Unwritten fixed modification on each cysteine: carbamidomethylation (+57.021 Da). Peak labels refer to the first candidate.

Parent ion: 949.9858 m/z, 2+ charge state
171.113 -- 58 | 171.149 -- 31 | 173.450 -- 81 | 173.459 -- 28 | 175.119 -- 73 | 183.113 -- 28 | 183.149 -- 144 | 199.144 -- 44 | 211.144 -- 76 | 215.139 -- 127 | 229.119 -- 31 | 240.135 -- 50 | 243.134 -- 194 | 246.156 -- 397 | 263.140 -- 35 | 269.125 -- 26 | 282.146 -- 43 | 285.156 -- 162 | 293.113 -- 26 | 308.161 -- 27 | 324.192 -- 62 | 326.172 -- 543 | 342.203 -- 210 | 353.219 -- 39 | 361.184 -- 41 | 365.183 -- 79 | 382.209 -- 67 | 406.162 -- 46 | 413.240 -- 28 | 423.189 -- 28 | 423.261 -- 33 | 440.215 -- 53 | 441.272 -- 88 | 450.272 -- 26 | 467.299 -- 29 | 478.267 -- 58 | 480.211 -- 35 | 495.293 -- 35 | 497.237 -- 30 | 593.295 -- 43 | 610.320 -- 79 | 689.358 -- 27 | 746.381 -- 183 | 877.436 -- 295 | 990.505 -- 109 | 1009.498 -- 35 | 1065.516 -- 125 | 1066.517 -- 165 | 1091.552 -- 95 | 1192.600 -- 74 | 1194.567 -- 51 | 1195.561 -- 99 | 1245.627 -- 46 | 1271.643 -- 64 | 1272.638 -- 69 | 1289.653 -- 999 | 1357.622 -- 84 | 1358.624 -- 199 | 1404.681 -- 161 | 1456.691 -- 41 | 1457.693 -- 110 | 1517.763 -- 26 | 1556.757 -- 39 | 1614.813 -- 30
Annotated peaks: 175.119 is y1 +R; 246.156 is y2 +A; 361.184 is y3 +D; 689.358 is y6 +SQI; 746.381 is y7 +G; 990.505 is y9 +IM; 1091.552 is y10 +T; 1192.600 is y11 +T; 1289.653 is y12 +P; 1404.681 is y13 +D; 1517.763 is y14 +L; 1614.813 is y15 +P; 171.113 is b2 +IG; 285.156 is b3 +N; 382.209 is b4 +P; 495.293 is b5 +L; 610.320 is b6 +D; 1271.643 is y12-H2O; 1272.638 is y12-NH3; 365.183 is b4-NH3; 478.267 is b5-NH3; 593.295 is b6-NH3; 467.299 is a5; 183.149 is int(PL-CO); 211.144 is int(PL); 215.139 is int(TI); 229.119 is int(LD); 269.125 is int(GNP); 326.172 is int(PLD); 413.240 is int(PTTI); 440.215 is int(NPLD)
Plausible peptides: {"IGNPLDPTTIMGSQIDAR": "almost certain"}
PTMs: none
Elemental formula: C80H135N23O28S
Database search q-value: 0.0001
Species: Fusobacterium nucleatum
Neutral mass: 1897.957 Da

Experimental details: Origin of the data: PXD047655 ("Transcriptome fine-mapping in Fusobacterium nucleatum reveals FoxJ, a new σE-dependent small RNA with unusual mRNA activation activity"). The sample comes from Fusobacterium nucleatum subsp. nucleatum ATCC 23726. Sample details: strain: ATCC 23726; material: cells; genome: NZ_CP028109.1. Digestion was done with trypsin. Peptides were fragmented with HCD and the spectra were recorded on Orbitrap Fusion.